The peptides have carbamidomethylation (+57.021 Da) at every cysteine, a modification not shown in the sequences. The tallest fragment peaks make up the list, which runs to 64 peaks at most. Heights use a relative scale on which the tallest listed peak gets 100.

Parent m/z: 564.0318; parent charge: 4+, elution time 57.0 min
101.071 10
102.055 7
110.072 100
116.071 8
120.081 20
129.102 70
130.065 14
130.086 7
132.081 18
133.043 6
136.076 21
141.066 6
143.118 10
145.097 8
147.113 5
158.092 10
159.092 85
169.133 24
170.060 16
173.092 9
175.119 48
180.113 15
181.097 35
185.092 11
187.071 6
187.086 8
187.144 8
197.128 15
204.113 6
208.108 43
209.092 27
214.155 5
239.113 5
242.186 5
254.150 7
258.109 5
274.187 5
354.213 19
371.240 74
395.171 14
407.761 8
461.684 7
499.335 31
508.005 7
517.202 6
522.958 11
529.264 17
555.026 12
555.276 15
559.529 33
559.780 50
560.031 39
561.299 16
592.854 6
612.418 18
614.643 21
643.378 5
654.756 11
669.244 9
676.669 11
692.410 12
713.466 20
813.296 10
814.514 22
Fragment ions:
175.119 y1
274.187 y2
371.240 y3
499.335 y4
612.418 y5
713.466 y6
814.514 y7
407.761 y7^2
592.854 y11^2
643.378 y12^2
522.958 y15^3
561.299 y16^3
614.643 y17^3
676.669 y18^3
158.092 y1-NH3
354.213 y3-NH3
208.108 b2-H2O
209.092 b2-NH3
395.171 b3-NH3
669.244 b5-H2O
813.296 b7-H2O
654.756 b12-H2O^2
101.071 a1
559.529 prec-H2O^4
559.780 prec-NH3^4
145.097 internal TA-CO
169.133 internal PV-CO
173.092 internal TA
187.071 internal EG
197.128 internal PV
239.113 internal HT
242.186 internal LK
258.109 internal AEG
102.055 E immonium
110.072 H immonium
133.043 C(cam) immonium
159.092 W immonium
560.031 prec-NH3^4 13C
What it could be:
1) QPWCDGSHTAEGITTLKPVR: 0.99
Chemical formula: C97H153N29O31S
Calculated mass: 2252.1008 Da
Precursor error: -1.2 ppm
Explained intensity: 70%
Bonds covered: 13 of 19
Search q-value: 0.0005
Protein match: Bm6998 (bma-cisd-3.2, A0A0H5S308)
Residues: 88-107
Observed mass: 2252.098 Da
Order not fixed by the main ion series: Q1-P2, G6-H8, A10-I13

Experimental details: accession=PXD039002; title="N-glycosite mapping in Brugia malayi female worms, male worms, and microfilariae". Sample organism: Brugia malayi. Sample details: material: microfilariae; time: microfilariae; treatment: PNGase F deglycosylation in 18O water; extract: total tryptic peptides (no enrichment). Protease used: trypsin. MS/MS on Q Exactive, fragmentation by HCD.